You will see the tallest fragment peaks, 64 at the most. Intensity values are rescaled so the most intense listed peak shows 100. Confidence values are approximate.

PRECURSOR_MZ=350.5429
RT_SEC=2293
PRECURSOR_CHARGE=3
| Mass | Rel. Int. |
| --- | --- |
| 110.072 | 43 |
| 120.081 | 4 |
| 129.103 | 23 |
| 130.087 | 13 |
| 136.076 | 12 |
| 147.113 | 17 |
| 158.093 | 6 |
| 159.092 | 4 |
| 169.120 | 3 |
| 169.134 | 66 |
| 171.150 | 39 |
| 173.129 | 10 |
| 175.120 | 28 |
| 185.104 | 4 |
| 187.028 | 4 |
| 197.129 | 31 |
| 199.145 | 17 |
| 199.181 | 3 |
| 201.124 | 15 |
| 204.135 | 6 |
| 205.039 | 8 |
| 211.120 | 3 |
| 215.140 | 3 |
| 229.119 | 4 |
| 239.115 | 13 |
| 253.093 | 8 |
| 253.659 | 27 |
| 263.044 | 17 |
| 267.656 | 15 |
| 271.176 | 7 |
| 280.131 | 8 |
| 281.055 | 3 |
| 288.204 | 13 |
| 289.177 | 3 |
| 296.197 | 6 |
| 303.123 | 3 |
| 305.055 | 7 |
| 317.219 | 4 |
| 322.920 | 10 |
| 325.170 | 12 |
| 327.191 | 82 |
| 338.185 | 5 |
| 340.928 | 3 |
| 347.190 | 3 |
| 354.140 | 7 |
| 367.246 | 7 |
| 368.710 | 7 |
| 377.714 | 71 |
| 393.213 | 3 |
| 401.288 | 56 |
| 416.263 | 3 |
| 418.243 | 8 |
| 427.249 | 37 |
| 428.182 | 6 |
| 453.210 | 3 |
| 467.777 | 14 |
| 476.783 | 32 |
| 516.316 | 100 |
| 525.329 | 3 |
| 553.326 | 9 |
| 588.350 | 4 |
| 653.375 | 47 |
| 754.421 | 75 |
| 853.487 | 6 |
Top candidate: PVVTHDLLR
Confidence: near certain
Mods: none
Calculated monoisotopic mass: 1048.6029 Da
Bond coverage: 8 of 8
Taxon: Homo sapiens
Precursor neutral mass: 1048.607 Da
Fragment annotation: immonium H (110.072) | y1-NH3 (158.093) | a2 (169.134) | int. VV-CO (171.150) | int. VT-CO (173.129) | y1 (175.120) | b2 (197.129) | int. VV (199.145) | int. VT (201.124) | int. TH-CO (211.120) | int. DL (229.119) | int. TH (239.115) | int. HD (253.093) | b5++ (267.656) | y2-NH3 (271.176) | y2 (288.204) | b3 (296.197) | b6++ (325.170) | y5++ (327.191) | int. VTH (338.185) | int. THD (354.140) | y6-H2O++ (368.710) | y6++ (377.714) | y3 (401.288) | y7-H2O++ (418.243) | y7++ (427.249) | int. VTHD (453.210) | y8-H2O++ (467.777) | y8++ (476.783) | y4 (516.316) | y5 (653.375) | y6 (754.421) | y7 (853.487)

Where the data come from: The sample was obtained from Homo sapiens. How were the ions fragmented? By HCD.